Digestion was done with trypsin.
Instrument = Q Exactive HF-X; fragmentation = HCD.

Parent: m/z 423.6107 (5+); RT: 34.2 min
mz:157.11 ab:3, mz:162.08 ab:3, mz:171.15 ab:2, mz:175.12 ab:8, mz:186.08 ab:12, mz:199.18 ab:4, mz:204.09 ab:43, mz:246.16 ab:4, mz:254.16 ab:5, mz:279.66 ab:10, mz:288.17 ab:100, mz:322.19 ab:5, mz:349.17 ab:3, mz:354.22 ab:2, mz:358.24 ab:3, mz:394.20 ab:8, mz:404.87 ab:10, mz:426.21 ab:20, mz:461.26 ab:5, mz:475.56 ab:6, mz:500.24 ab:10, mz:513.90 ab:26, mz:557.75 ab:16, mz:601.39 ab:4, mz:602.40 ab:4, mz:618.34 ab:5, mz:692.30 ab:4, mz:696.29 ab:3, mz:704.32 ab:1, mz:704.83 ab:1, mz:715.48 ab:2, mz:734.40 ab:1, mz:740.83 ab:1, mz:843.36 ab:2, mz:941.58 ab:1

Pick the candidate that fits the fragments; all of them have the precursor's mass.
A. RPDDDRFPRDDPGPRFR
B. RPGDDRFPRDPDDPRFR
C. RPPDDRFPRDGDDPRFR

The answer is B. Match counts for b and y ions: 6 for A, 9 for B and 6 for C.

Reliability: secure
Ions assigned:
- 157.11: y1-H2O
- 175.12: y1
- 254.16: b2
- 279.66: y4-NH3++
- 288.17: y4++
- 322.19: y2
- 349.17: b6++
- 394.20: y6-H2O++
- 404.87: b10+++
- 426.21: b4
- 461.26: y3-NH3
- 475.56: b12+++
- 500.24: y8-H2O++
- 513.90: b13+++
- 696.29: internal PRDPDD
- 704.32: b12-NH3++
- 704.83: b12-NH3++ iso1